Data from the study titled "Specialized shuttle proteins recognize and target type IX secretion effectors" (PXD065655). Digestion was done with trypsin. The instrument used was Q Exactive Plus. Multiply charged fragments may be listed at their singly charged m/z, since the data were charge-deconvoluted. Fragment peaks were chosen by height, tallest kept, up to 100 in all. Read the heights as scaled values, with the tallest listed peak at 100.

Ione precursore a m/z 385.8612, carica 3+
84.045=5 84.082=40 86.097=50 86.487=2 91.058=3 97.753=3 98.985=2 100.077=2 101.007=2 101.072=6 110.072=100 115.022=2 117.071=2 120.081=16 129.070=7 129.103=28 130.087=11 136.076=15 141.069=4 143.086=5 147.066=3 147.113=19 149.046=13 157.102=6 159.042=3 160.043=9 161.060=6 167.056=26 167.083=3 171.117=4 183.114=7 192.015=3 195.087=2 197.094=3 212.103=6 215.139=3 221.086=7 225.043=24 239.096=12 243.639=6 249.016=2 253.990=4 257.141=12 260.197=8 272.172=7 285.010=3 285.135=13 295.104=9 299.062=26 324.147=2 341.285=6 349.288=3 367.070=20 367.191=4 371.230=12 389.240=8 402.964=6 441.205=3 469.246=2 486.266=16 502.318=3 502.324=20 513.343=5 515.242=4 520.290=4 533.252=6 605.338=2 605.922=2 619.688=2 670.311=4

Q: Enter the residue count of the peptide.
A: Number of residues: 9.

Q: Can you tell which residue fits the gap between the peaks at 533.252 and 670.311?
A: Measured gap 137.059 versus residue mass 137.059: a match to histidine (H).

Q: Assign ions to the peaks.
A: 110.072 -> imm. H, 84.082 -> imm. K-NH3, 129.103 -> y1-H2O, 147.113 -> y1, 486.266 -> y4, 120.081 -> imm. F, 285.135 -> b2, 257.141 -> a2, 130.087 -> y1-NH3, 243.639 -> y4++, 533.252 -> b4, 101.072 -> imm. Q, 84.045 -> imm. Q-NH3, 515.242 -> b4-H2O, 670.311 -> b5, 441.205 -> b7++, 469.246 -> y4-NH3

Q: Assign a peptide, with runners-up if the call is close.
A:
1. HFTFHPNQK (confident)